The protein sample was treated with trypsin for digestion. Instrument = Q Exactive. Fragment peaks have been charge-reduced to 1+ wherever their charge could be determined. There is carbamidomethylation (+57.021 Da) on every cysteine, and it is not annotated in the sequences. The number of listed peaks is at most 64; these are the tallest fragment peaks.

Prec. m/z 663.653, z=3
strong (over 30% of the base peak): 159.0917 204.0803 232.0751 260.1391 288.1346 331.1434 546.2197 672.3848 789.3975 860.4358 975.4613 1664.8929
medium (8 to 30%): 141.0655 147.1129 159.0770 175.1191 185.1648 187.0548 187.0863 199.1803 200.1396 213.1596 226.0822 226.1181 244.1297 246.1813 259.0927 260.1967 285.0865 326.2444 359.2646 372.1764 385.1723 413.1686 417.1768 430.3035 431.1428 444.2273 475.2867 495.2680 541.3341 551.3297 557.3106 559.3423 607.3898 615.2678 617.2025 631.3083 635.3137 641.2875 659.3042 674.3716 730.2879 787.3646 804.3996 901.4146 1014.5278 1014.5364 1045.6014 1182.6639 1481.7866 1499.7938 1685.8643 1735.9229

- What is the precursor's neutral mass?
  1987.937 Da, from (m/z − 1.00728) × 3.

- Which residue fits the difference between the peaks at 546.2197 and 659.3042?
  The gap equals 113.0845 and corresponds to leucine or isoleucine (L/I), which has a residue mass of 113.0841.

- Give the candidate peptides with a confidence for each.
  TWEEIQNLDADDEALVK
Confidence: 99%

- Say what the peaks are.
  - 147.1129: y1+
- 159.0917: imm W
- 185.1648: int LV-CO
- 213.1596: int LV
- 246.1813: y2+
- 259.0927: int EE
- 260.1391: a2+
- 288.1346: b2+
- 359.2646: y3+
- 372.1764: int EEI
- 417.1768: b3+
- 430.3035: y4+
- 431.1428: int ADDE
- 541.3341: y5-H2O+
- 546.2197: b4+
- 559.3423: y5+
- 631.3083: a5+
- 641.2875: b5-H2O+
- 659.3042: b5+
- 674.3716: y6+
- 787.3646: b6+
- 789.3975: y7+
- 860.4358: y8+
- 975.4613: y9+